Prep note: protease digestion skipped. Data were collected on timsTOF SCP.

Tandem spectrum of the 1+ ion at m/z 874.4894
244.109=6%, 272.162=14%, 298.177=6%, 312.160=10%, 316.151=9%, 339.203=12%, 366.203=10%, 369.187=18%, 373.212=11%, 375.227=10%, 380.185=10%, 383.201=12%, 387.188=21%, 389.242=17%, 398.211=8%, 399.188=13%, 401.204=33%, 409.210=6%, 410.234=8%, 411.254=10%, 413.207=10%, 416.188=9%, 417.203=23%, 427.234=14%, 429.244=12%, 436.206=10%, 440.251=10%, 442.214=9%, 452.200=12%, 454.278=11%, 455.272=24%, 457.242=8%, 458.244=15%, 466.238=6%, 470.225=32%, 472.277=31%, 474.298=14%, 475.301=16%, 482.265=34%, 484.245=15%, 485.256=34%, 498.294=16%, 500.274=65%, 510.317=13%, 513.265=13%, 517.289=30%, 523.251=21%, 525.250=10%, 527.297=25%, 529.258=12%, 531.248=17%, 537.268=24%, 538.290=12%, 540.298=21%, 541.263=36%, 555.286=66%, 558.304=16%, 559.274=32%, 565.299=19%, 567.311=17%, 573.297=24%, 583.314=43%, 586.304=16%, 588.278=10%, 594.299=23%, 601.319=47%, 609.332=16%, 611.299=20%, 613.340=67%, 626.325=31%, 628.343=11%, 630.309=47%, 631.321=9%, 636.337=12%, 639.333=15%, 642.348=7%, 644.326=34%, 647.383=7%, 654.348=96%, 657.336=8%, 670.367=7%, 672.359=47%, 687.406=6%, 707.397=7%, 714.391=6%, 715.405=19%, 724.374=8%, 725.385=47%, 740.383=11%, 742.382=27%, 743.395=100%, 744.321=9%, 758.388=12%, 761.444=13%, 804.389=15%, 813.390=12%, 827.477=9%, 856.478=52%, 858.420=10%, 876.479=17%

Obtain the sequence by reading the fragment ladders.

The precursor sits at m/z 874.4894 with charge 1+, so the neutral mass is 873.482 Da.

b series read N-terminus first; origin at a proton (1.007):
b? 272.162: +271.155 = an unassigned stretch
b? 401.204: +129.042 = E
b? 500.274: +99.070 = V
b? 601.319: +101.045 = T
b? 672.359: +71.040 = A
b? 743.395: +71.036 = A
What remains between the final b ion and the whole peptide (MH+, less water)? 113.08 = L/I

So far the sequence reads {271.155}EVTAAL, with masses in place of the unread parts. Mass does not tell L from I, so L stands for either.

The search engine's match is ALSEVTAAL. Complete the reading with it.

271.155 = ALS (calculated 271.153)
Its calculated mass is 873.481 Da, and the precursor gives 873.482.

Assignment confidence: very strong
Matched peaks:
b3: 272.162
int. SEV: 316.151
a4: 373.212
y4: 375.227
b4: 401.204
int. SEVT: 417.203
a5: 472.277
y5: 474.298
b5-H2O: 482.265
b5: 500.274
b6-H2O: 583.314
b6: 601.319
b7-H2O: 654.348
b7: 672.359
a8: 715.405
b8-H2O: 725.385
b8: 743.395
precursor-H2O: 856.478